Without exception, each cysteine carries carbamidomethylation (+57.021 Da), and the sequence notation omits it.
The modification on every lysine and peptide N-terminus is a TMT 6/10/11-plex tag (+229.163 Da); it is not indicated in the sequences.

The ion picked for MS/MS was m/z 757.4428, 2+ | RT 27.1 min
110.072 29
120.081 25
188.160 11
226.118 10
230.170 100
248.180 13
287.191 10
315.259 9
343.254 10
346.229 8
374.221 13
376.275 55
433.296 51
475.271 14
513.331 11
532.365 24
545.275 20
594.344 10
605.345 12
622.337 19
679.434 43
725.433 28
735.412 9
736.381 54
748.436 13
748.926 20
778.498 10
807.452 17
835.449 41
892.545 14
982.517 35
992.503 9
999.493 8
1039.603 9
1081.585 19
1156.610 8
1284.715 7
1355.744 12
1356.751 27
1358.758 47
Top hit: GSTFNVFVGK (99%)
Formula: C65[13C]8H114N14[15N]2O18
Error: +0.3 ppm
Intensity explained: 70%
Bond coverage: 9 of 9
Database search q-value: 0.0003
Observed mass: 1512.871 Da
Residues the ladder does not order: none
Peak labels:
110.072 29 ?
120.081 25 imm. F
188.160 11 ?
226.118 10 ?
230.170 100 tag ion
248.180 13 ?
287.191 10 b1
315.259 9 ?
343.254 10 ?
346.229 8 a2
374.221 13 b2
376.275 55 y1
433.296 51 y2
475.271 14 b3
513.331 11 ?
532.365 24 y3
545.275 20 ?
594.344 10 a4
605.345 12 y9-H2O++
622.337 19 b4
679.434 43 y4
725.433 28 ?
735.412 9 ?
736.381 54 b5
748.436 13 precursor-H2O++
748.926 20 precursor-NH3++
778.498 10 y5
807.452 17 a6
835.449 41 b6
892.545 14 y6
982.517 35 b7
992.503 9 ?
999.493 8 ?
1039.603 9 y7
1081.585 19 b8
1156.610 8 ?
1284.715 7 ?
1355.744 12 ?
1356.751 27 ?
1358.758 47 ?

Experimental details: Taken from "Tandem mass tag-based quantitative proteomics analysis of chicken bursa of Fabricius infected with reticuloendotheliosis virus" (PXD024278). Species: Gallus gallus. Sample details: strain: specific-pathogen-free chicken; material: bursa of Fabricius; fraction: 5. The proteins were cleaved with trypsin. Setup: Q Exactive Plus, HCD.